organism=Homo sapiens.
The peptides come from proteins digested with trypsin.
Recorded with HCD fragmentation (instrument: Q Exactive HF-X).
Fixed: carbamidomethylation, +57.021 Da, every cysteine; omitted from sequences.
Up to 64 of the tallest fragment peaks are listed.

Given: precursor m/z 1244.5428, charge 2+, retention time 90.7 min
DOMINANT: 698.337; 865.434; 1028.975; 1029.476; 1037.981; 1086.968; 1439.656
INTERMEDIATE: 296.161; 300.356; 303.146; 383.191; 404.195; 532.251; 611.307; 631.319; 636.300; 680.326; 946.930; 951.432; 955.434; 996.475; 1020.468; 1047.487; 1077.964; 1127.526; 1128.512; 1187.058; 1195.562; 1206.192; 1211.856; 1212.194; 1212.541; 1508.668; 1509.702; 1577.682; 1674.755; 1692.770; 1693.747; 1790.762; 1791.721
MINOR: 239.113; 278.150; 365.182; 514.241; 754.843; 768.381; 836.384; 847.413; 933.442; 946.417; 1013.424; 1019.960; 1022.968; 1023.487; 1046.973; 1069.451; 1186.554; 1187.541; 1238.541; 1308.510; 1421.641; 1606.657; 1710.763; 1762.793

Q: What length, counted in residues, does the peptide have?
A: Residues: 22.

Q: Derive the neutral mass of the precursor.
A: Neutral mass = 2 × (m/z − 1.00728) = 2487.071 Da.

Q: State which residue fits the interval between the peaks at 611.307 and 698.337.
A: A residue mass of 87.032, that of serine (S), matches the observed gap of 87.030.

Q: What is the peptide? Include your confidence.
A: LSDPPTSPSS(+79.97)PSQMMPHVQTHF (prob. 99%)

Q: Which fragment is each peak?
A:
| m/z | ion |
|---|---|
| 239.113 | TH internal |
| 278.150 | PPT-H2O internal |
| 296.161 | PPT internal |
| 303.146 | y2 |
| 383.191 | PPTS internal |
| 404.195 | y3 |
| 514.241 | y4-H2O |
| 532.251 | y4 |
| 611.307 | b6 |
| 631.319 | y5 |
| 680.326 | b7-H2O |
| 698.337 | b7 |
| 754.843 | y13-H3PO4++ |
| 768.381 | y6 |
| 865.434 | y7 |
| 996.475 | y8 |
| 1037.981 | y19-H3PO4++ |
| 1077.964 | y19-H2O++ |
| 1086.968 | y19++ |
| 1127.526 | y9 |
| 1195.562 | precursor-H3PO4++ |
| 1238.541 | y10-NH3 |
| 1421.641 | y12-H2O |
| 1439.656 | y12 |
| 1508.668 | y13-H3PO4 |
| 1606.657 | y13 |
| 1692.770 | y15-H3PO4 |
| 1790.762 | y15 |

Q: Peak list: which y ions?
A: y2, y3, y4, y5, y6, y7, y8, y9, y12, y13, y15 and y19.

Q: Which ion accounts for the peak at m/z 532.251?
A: m/z 532.251 corresponds to y4, i.e. the last 4 residues (QTHF), charge 1+.

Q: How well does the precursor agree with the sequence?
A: Calculation gives m/z 1244.5373, hence an error of +4.4 ppm.